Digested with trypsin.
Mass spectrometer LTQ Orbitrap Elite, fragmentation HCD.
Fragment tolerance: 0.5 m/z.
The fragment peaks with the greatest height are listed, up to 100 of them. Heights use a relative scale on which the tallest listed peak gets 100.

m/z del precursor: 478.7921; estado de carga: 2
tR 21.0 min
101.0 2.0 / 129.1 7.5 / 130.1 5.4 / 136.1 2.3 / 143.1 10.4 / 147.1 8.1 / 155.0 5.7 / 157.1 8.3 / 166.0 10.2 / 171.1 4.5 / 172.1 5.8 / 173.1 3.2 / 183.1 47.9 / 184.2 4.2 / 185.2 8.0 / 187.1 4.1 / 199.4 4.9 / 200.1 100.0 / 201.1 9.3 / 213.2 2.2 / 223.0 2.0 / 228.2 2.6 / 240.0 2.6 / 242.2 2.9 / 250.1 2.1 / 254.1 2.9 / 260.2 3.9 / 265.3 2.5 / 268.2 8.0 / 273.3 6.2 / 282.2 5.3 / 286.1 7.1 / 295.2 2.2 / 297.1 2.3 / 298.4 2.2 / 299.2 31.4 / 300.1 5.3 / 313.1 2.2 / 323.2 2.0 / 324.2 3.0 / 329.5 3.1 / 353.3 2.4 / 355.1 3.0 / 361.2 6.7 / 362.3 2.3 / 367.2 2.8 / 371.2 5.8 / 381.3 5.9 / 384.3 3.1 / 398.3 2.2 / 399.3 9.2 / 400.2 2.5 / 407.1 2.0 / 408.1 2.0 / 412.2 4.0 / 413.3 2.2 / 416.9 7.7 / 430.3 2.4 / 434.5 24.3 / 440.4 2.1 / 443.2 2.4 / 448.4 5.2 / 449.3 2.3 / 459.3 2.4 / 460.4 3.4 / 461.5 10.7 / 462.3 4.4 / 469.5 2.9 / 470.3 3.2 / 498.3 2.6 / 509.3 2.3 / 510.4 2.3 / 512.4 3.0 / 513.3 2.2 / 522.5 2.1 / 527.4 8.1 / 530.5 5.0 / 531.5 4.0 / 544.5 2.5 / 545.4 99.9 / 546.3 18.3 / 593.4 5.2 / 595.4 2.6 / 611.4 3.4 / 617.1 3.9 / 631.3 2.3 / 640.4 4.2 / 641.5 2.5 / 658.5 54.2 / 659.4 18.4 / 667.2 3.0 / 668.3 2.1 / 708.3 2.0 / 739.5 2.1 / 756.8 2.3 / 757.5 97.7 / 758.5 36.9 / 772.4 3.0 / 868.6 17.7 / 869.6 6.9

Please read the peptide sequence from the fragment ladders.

Precursor at m/z 478.7921 and 2+, hence neutral mass 955.570 Da.

Here is the y series, read from the C-terminus and starting from water plus a proton (19.018):
y1 147.1: +128.1 = K/Q
y2 260.2: +113.1 = L/I
y3 361.2: +101.0 = T
y4 448.4: +87.2 = S
y5 545.4: +97.0 = P
y6 658.5: +113.1 = L/I
y7 757.5: +99.0 = V
Intact peptide (MH+) less the final y ion: 199.1 = a gap consistent with A + K/Q

For the b series, read from the N-terminus and start from a proton (1.007):
b2 200.1: +199.1 = a gap consistent with A + K/Q
b3 299.2: +99.1 = V
b5 509.3: +210.1 = a gap consistent with L/I + P

These singly charged ions give only part of the sequence: [gap 199.1]VLPSTL(K/Q). Leu and Ile weigh the same, so both are written L.

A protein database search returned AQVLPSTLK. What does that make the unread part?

The gap of 199.1 is AQ, calculated 199.096.
Total: 955.570 Da calculated, 955.570 Da from the precursor.

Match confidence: firm, 99%
Fragment matches:
- y1, 147.1
- y2, 260.2
- y3, 361.2
- y4, 448.4
- y5, 545.4
- y6, 658.5
- y7, 757.5
- b2, 200.1
- b3, 299.2
- b5, 509.3
- y1-18, 129.1
- y2-18, 242.2
- y4-18, 430.3
- y5-18, 527.4
- y7-18, 739.5
- y8-17, 868.6
- y8-18^2+, 434.5
- b2-17, 183.1
- b3-17, 282.2
- a2, 172.1
- y3 isotope, 362.3
- y5 isotope, 546.3
- y6 isotope, 659.4
- y7 isotope, 758.5
- y8-17 isotope, 869.6